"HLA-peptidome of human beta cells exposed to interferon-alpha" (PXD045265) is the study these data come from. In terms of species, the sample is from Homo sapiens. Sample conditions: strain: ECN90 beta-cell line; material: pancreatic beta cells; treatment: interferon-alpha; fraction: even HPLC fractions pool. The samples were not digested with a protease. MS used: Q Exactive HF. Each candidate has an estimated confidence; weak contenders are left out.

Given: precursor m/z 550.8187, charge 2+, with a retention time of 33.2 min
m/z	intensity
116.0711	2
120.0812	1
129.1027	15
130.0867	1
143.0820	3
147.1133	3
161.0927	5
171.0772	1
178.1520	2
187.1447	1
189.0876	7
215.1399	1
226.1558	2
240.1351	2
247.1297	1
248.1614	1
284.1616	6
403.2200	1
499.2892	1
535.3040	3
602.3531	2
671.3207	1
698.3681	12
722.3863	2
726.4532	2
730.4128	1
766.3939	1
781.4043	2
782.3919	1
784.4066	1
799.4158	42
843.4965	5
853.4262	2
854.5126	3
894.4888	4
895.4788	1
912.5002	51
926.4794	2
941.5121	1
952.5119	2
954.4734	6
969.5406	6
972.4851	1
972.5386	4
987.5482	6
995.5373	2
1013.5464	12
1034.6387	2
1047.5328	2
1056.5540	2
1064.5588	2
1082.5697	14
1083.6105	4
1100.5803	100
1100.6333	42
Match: KELQKVQDI
Est. probability: 0.90
PTMs: none
Calculated mass: 1099.6237 Da
Error: -0.8 ppm
Share of listed intensity explained: 18%
Taxon: Homo sapiens
Precursor neutral mass: 1099.623 Da
Matched peaks:
m/z 247.1297: y2
m/z 602.3531: y5
m/z 730.4128: y6
m/z 843.4965: y7
m/z 972.5386: y8
m/z 499.2892: b4
m/z 726.4532: b6
m/z 854.5126: b7
m/z 969.5406: b8
m/z 240.1351: b2-H2O
m/z 952.5119: b8-NH3
m/z 1100.6333: precursor